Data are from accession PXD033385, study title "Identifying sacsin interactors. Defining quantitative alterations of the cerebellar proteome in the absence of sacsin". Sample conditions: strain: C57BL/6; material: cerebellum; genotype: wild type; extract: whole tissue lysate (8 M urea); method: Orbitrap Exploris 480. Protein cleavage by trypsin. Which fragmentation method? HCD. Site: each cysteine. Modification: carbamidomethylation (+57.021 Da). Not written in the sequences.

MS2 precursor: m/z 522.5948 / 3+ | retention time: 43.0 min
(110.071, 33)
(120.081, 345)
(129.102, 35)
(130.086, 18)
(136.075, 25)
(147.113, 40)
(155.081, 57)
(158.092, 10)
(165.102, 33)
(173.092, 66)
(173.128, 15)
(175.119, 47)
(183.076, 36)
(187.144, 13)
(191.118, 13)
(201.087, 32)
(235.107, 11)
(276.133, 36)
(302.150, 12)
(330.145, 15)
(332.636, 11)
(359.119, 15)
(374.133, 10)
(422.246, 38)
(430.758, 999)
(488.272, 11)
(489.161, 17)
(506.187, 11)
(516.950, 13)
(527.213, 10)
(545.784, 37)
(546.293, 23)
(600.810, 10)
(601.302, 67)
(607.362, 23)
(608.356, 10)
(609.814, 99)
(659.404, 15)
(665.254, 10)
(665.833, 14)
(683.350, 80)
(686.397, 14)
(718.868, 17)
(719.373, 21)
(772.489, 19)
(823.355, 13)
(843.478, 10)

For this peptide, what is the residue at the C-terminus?
R (arginine).

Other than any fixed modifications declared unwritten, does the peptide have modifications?
None.

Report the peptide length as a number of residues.
13 residues.

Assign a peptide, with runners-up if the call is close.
{"EAFQDDPRFLTAR": 0.99}

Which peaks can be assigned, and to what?
120.08 Imm-F, 158.09 y(1)-NH3, 165.10 y(3)-H2O²⁺, 173.09 a(2), 175.12 y(1), 183.08 b(2)-H2O, 201.09 b(2), 276.13 FQ internal, 330.15 b(3)-H2O, 359.12 QDD internal, 422.25 y(7)-NH3²⁺, 430.76 y(7)²⁺, 488.27 y(8)²⁺, 506.19 FQDD internal, 545.78 y(9)²⁺, 600.81 y(10)-H2O²⁺, 601.30 y(10)-NH3²⁺, 607.36 y(5), 609.81 y(10)²⁺, 683.35 y(11)²⁺, 686.40 PRFLTA internal, 718.87 y(12)²⁺, 719.37 y(12)²⁺ M+1, 843.48 y(7)-NH3

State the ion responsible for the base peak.
Ion: y(7)²⁺. m/z: 430.758. Corresponds to the last 7 residues (PRFLTAR), charge 2+.

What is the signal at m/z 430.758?
The identity of the m/z 430.758 peak is y(7)²⁺: the last 7 residues (PRFLTAR), charge 2+.

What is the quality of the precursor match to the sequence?
Calculated m/z 522.5951 implies an error of -0.5 ppm.